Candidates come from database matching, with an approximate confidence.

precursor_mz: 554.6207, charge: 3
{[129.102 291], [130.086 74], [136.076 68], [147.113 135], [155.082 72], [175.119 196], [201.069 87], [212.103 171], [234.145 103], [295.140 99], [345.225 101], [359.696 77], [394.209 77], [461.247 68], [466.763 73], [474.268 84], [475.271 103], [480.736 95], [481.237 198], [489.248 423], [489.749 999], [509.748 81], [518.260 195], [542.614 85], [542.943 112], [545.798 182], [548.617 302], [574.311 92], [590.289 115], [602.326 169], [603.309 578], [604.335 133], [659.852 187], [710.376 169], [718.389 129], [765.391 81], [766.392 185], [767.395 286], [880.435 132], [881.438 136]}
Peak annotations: y_1 at 175.119, y_4 at 461.247, y_5 at 590.289, y_6 at 718.389, y_6²⁺ at 359.696, y_8²⁺ at 466.763, y_10²⁺ at 545.798, y_11²⁺ at 603.309, y_12²⁺ at 659.852, y_13²⁺ at 710.376, y_14²⁺ at 767.395, precursor-H2O³⁺ at 548.617
Best match: QNTIDSATIKENTAR
ID confidence: very high, 99%
Molecular formula: C67H116N22O27
Bond coverage: 10 of 14
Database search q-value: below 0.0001
Protein match: MAP/microtubule affinity-regulating kinase 3 (par-1, A1ZBL9)
Precursor neutral mass: 1660.840 Da

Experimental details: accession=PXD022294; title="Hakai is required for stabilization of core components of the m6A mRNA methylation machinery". The sample was prepared from Drosophila melanogaster. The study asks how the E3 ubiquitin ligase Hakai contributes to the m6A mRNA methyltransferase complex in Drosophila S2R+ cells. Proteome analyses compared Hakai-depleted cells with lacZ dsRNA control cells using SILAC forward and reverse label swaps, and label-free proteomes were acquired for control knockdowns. Conditions of this sample: strain: S2R+; material: cells; genotype: control knockdown (lacZ dsRNA). Proteins were subjected to digestion with trypsin. MS2 spectra: HCD, acquired on Q Exactive Plus.